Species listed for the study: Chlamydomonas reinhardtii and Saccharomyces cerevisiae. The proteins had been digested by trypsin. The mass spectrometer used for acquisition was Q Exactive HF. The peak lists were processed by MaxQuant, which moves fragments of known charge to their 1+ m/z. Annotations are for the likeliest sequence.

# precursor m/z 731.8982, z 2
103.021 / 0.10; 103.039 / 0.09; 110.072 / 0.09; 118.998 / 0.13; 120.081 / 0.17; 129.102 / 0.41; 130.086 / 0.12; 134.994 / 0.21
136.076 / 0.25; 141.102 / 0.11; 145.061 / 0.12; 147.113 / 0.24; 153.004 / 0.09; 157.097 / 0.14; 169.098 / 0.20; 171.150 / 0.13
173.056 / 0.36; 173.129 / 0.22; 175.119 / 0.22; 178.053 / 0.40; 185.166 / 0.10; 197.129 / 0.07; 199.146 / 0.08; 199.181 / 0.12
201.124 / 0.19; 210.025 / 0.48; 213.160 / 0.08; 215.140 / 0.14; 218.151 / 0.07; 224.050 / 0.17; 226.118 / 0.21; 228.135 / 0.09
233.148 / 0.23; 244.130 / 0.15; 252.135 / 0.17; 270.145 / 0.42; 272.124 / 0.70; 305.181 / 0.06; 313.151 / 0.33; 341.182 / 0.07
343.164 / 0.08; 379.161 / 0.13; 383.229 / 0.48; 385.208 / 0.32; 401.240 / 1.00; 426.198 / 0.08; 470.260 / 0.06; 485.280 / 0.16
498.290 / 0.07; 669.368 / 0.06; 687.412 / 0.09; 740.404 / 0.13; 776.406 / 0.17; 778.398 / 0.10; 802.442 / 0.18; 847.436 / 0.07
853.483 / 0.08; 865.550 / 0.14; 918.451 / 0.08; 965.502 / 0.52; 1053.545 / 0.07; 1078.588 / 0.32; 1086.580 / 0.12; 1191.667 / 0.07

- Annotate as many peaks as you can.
  - 147.113: y1+
- 687.412: y6+
- 802.442: y7+
- 965.502: y8+
- 1078.588: y9+
- 1191.667: y10+
- 173.056: b1+
- 272.124: b2+
- 385.208: b3+
- 498.290: b4+
- 129.102: y1-H2O+
- 130.086: y1-NH3+
- 145.061: a1+
- 244.130: a2+
- 343.164: internal-DVQ
- 136.076: immonium Y

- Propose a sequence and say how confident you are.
  (+43.01)-EVILYDVQQGKK
Estimated confidence: highly likely, 90%

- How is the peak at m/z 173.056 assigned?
  That peak, m/z 173.056, is b1+: the first residue (E), charge 1+.

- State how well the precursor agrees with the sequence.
  The theoretical m/z is 731.8986, which gives an error of -0.6 ppm.

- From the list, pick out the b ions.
  b1, b2, b3 and b4.

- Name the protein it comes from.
  Coatomer subunit alpha (COP1, P53622, Saccharomyces cerevisiae), residues 475 to 486.